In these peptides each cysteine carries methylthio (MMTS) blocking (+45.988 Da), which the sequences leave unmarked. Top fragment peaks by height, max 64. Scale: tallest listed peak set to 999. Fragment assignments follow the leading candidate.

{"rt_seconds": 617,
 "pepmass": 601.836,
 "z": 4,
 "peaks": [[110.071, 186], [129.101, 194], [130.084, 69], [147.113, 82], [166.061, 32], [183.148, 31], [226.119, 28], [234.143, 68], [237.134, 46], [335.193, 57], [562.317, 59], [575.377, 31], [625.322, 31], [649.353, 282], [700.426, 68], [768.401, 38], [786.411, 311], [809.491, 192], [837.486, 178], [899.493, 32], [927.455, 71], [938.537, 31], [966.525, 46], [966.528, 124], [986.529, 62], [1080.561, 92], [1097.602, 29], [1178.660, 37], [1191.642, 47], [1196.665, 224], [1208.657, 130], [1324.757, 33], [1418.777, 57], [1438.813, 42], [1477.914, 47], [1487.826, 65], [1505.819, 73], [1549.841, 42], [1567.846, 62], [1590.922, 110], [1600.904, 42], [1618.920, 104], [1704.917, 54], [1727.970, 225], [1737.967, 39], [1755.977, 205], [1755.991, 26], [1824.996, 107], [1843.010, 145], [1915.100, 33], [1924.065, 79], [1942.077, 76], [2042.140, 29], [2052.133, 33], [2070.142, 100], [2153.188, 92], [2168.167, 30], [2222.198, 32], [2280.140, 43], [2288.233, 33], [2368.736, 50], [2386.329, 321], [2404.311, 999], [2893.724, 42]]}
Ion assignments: prec+ 2404.311; y7+ 786.411; y6+ 649.353; y11+ 1196.665; b15+ 1755.977; y1-H2O+ 129.101; a7+ 809.491; Imm-H 110.071; b7+ 837.486; b16+ 1843.010; b10+ 1208.657; b8+ 966.528; a14+ 1590.922; b16-H2O+ 1824.996; b14+ 1618.920; b18+ 2070.142; b9+ 1080.561; b19-H2O+ 2153.188; y1+ 147.113; b17-H2O+ 1924.065; b17+ 1942.077; y1-NH3+ 130.084; y2+ 234.143; b6+ 700.426; b13-H2O+ 1487.826; y9+ 986.529; y14+ 1567.846; y5+ 562.317; y3+ 335.193; y15+ 1704.917; b10-NH3+ 1191.642; b2+ 237.134; y14-H2O+ 1549.841; y13+ 1438.813; b14-H2O+ 1600.904; b15-H2O+ 1737.967; y7-H2O+ 768.401; y11-H2O+ 1178.660; y20-NH3+ 2288.233; b18-H2O+ 2052.133; y12+ 1324.757; y8+ 899.493; a8+ 938.537; a18+ 2042.140
Candidate: VHRPLPHENKPLSLHSVQTSK, 0.99
Calculated mass: 2403.3135 Da
Cleavages seen: 15 of 20
Source protein: Cystatin-B (EOD39_17489, A0A444V3A7)
Residues: 71-91

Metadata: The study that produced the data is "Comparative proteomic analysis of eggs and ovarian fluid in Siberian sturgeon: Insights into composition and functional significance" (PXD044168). The sample derives from Acipenser baerii. Digestion enzyme: trypsin. Spectra were acquired on Orbitrap Exploris 480.